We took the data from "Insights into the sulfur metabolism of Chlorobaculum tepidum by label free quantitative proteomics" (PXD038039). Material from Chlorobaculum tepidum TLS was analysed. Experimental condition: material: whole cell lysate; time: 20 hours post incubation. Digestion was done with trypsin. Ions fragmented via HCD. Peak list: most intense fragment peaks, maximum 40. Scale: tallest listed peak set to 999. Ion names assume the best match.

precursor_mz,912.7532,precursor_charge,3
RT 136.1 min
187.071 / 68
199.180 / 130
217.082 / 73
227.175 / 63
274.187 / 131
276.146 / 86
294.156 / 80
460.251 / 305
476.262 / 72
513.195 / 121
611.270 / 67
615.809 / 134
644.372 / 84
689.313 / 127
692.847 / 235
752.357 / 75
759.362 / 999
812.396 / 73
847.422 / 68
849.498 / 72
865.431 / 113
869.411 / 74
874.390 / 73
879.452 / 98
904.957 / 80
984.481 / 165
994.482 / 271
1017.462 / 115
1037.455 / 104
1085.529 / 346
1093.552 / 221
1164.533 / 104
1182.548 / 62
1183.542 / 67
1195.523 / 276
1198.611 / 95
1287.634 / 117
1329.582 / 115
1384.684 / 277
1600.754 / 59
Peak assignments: 187.071 b(2), 217.082 internal SE, 274.187 y(2), 460.251 y(4), 752.357 b(7), 759.362 y(7), 874.390 y(8), 1017.462 b(10)-18, 1037.455 y(9), 1164.533 b(11)-18, 1182.548 b(11), 1183.542 b(11)+i, 1195.523 y(11), 1329.582 b(12)
Rank 1: EGLSEVHPADFM(+15.99)LVGTYDPSDGEVR [good, 90%]
Modifications: oxidation on M12 | Theoretical neutral mass: 2735.2385 Da | Precursor error: -0.3 ppm | Matched intensity: 44% | Cleavages seen: 10 of 24 | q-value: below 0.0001 | Protein's organism: Chlorobaculum tepidum | Precursor neutral mass: 2735.238 Da